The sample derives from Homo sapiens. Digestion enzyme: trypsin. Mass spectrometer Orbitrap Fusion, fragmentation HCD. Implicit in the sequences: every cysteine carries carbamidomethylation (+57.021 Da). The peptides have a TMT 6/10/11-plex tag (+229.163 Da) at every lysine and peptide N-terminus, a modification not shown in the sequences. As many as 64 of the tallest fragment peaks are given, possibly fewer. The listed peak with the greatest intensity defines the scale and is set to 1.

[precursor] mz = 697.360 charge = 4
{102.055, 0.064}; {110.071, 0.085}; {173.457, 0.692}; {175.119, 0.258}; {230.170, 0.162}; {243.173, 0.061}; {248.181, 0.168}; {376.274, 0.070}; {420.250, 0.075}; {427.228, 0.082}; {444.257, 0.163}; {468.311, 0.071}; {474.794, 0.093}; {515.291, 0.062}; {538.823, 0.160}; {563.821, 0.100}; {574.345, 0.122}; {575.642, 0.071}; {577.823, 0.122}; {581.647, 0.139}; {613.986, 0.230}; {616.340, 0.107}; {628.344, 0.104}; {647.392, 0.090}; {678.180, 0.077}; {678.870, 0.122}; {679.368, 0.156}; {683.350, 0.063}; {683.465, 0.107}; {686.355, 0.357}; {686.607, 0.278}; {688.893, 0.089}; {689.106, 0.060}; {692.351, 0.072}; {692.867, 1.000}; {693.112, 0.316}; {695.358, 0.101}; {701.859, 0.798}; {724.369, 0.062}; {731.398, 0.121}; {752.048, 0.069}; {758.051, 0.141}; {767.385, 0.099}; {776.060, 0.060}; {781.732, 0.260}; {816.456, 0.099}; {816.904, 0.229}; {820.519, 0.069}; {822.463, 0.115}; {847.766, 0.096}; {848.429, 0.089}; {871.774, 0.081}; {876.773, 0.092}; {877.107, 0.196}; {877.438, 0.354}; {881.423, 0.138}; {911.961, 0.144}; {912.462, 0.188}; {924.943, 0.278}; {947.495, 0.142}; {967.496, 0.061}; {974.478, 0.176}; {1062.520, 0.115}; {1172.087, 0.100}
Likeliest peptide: VRPQEVSETEPSRDMLSTAPTAR - 0.90
Modifications: only the fixed ones
Chemical formula: C113[13C]4H197N34[15N]O41S
Calculated mass: 2785.4231 Da
Share of listed intensity explained: 58%
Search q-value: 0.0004
Protein's organism: Homo sapiens
Precursor neutral mass: 2785.411 Da
Residues whose order the peaks leave open: V1-R2, P3-E5, P11-R13, P20-T21
Ions assigned:
{102.055, 0.064} Imm-E; {110.071, 0.085} ?; {173.457, 0.692} ?; {175.119, 0.258} y1; {230.170, 0.162} tag ion; {243.173, 0.061} b2^2; {248.181, 0.168} ?; {376.274, 0.070} ?; {420.250, 0.075} b5^2; {427.228, 0.082} y4-17; {444.257, 0.163} y4; {468.311, 0.071} b2-17; {474.794, 0.093} ?; {515.291, 0.062} y5; {538.823, 0.160} ?; {563.821, 0.100} ?; {574.345, 0.122} ?; {575.642, 0.071} b13^3; {577.823, 0.122} b8^2; {581.647, 0.139} ?; {613.986, 0.230} b14^3; {616.340, 0.107} y6; {628.344, 0.104} b9^2; {647.392, 0.090} ?; {678.180, 0.077} ?; {678.870, 0.122} ?; {679.368, 0.156} ?; {683.350, 0.063} ?; {683.465, 0.107} ?; {686.355, 0.357} ?; {686.607, 0.278} ?; {688.893, 0.089} ?; {689.106, 0.060} ?; {692.351, 0.072} ?; {692.867, 1.000} b10^2; {693.112, 0.316} prec-17^4; {695.358, 0.101} b16^3; {701.859, 0.798} y13^2; {724.369, 0.062} b17^3; {731.398, 0.121} ?; {752.048, 0.069} ?; {758.051, 0.141} b18^3; {767.385, 0.099} ?; {776.060, 0.060} ?; {781.732, 0.260} b19^3; {816.456, 0.099} y8; {816.904, 0.229} y15^2; {820.519, 0.069} ?; {822.463, 0.115} b5-17; {847.766, 0.096} b21^3; {848.429, 0.089} ?; {871.774, 0.081} ?; {876.773, 0.092} ?; {877.107, 0.196} ?; {877.438, 0.354} ?; {881.423, 0.138} y16^2; {911.961, 0.144} b14-17^2; {912.462, 0.188} b14-17^2+i; {924.943, 0.278} y17^2; {947.495, 0.142} y9; {967.496, 0.061} ?; {974.478, 0.176} y18^2; {1062.520, 0.115} y10; {1172.087, 0.100} b19^2